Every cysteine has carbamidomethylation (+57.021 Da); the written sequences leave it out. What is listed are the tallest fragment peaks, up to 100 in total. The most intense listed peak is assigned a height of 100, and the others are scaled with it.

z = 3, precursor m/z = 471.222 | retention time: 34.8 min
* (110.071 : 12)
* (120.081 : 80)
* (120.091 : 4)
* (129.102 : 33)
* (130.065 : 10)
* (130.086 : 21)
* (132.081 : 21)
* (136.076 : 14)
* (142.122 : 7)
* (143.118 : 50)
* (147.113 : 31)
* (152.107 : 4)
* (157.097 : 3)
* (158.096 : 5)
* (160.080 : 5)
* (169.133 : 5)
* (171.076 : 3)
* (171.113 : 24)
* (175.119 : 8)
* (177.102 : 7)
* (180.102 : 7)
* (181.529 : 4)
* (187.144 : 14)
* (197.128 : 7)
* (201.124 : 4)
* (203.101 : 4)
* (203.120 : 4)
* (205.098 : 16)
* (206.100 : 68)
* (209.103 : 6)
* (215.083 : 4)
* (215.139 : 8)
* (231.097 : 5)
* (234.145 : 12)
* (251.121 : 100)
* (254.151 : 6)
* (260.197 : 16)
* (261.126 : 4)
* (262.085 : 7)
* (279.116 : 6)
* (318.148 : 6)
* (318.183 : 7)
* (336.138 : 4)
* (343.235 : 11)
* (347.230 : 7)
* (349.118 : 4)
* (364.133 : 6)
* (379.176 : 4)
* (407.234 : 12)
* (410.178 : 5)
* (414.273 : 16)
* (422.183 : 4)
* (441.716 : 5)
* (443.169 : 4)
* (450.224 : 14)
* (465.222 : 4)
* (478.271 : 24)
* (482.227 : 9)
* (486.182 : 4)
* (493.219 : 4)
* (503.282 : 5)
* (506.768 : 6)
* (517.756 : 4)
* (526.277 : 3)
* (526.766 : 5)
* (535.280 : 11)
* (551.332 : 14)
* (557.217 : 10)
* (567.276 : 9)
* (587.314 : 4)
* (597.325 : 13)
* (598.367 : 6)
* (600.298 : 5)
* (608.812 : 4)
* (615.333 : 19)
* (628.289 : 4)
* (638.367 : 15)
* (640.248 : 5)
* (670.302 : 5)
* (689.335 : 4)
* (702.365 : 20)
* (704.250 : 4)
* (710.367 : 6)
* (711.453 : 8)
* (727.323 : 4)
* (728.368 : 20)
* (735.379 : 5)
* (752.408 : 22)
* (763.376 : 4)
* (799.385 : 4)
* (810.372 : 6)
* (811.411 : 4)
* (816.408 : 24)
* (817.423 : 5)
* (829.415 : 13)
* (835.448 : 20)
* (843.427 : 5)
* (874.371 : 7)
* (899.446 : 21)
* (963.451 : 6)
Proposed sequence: MFGLM(+15.99)NSHAM(+15.99)LK
Conf.: firm
PTMs: oxidation on M5 and oxidation on M10 | Formula: C60H98N16O17S3 | Calculated monoisotopic mass: 1410.6458 Da | Backbone bonds with an ion: 10 of 11 | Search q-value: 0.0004 | Stretches of unproven order: M1-F2
Ions assigned:
147.11  y1 +K
260.20  y2 +L
407.23  y3 +M(+15.99)
478.27  y4 +A
615.33  y5 +H
702.37  y6 +S
816.41  y7 +N
963.45  y8 +M(+15.99)
482.23  y8++
567.28  y10++ +GL
279.12  b2 +MF
336.14  b3 +G
129.10  y1-H2O
130.09  y1-NH3
343.24  y3-CH4SO
414.27  y4-CH4SO
551.33  y5-CH4SO
638.37  y6-CH4SO
752.41  y7-CH4SO
799.39  y7-NH3
899.45  y8-CH4SO
450.22  y8-CH4SO++
535.28  y10-CH4SO++
251.12  a2
465.22  precursor-H2O+++
318.15  internal-GLM(+15.99)
318.18  internal-FGL
349.12  internal-M(+15.99)NS
410.18  internal-NSHA
486.18  internal-M(+15.99)NSH
110.07  immonium H
120.08  immonium F

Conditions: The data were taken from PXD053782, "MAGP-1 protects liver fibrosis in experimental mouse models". Source organism: Mus musculus. Liver decellularized with NaCl then SDS and acetone wash; reduced, alkylated, PNGase F deglycosylated, digested with Lys-C and trypsin, C18 desalted; nanoLC on C18 column, Orbitrap Eclipse with FAIMS, label-free DDA with HCD. Experimental condition: material: liver extracellular matrix scaffold; genotype: wild type (Mfap2+/+ littermate); treatment: carbon tetrachloride (CCl4) injection; time: 8 weeks of CCl4; extract: decellularized insoluble matrix, in-solution digest. Enzyme: trypsin. Fragmented by HCD.